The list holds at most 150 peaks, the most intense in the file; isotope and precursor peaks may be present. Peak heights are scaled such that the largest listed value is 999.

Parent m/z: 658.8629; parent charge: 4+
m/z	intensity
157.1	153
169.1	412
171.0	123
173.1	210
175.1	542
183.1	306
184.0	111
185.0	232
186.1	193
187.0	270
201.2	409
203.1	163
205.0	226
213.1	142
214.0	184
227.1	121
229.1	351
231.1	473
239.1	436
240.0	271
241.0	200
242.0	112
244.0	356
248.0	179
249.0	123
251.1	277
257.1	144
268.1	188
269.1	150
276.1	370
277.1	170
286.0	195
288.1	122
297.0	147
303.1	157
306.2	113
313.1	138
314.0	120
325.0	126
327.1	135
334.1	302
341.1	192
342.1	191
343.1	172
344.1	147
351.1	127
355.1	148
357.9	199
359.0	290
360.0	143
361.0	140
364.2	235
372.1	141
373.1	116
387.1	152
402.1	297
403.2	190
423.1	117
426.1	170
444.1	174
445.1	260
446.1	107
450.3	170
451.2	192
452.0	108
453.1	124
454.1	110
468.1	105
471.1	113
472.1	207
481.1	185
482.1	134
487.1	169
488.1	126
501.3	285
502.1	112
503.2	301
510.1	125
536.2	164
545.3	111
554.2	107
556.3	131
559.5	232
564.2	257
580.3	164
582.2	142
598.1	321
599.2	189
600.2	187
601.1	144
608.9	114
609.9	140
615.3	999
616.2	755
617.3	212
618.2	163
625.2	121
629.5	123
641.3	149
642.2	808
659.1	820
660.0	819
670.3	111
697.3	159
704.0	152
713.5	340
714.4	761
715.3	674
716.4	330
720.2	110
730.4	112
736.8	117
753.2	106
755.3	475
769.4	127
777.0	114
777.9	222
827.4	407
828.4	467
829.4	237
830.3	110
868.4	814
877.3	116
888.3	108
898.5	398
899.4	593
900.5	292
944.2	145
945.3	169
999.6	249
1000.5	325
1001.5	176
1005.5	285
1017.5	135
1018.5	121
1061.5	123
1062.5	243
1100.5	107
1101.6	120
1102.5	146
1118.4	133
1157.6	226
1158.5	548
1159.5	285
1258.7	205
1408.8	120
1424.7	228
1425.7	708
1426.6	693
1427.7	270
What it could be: {"IDDQQFGEFKPAVGTTALVNVVKR": 0.99}
Calculated mass: 2631.4021 Da
Mass error: +7.8 ppm
Matched intensity: 19%
Backbone bonds with an ion: 15 of 23
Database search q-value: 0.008
Observed mass: 2631.422 Da
Peptide ends: one end was not made by the enzyme
Order not shown by the fragments: I1-D2, D3-Q4, Q5-F9, P11-V13
Assigned peaks: y5 615.3, b16++ 868.4, y6 714.4, y1 175.1, a2 201.2, y7 827.4, y8 898.5, b2 229.1, y3 402.1, y4 501.3, y9 999.6, y14 1424.7, y11 1157.6, b4 472.1, y2 303.1, b5-H2O 582.2, y15++ 777.0, y4 isotope 502.1, y10 1100.5

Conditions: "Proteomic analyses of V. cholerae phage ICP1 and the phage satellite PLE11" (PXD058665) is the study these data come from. The study's record names Vibrio cholerae O1 biovar El Tor str. N16961 and Vibrio phage ICP1_2006_E. The study asks whether the phage satellite PLE11 builds hybrid tails from its own and ICP1 phage tail proteins. Purified virions from ICP1 infection of PLE-negative Vibrio cholerae (ICP1 virions) and of PLE11-positive V. cholerae (PLE11 virions) were analysed by gel-based proteomics to find their structural protein composition. Sample conditions: strain: ICP1_2006_Dha_E deltaCRISPR deltacas2-3; material: purified ICP1 virions; genotype: PLE-negative host; treatment: infection with ICP1_2006_Dha_E deltaCRISPR deltacas2-3 at MOI 2.5. The peptides come from proteins digested with trypsin. Run on Orbitrap Fusion Lumos, fragmented with HCD. Fragment m/z values are accurate only to about 0.5.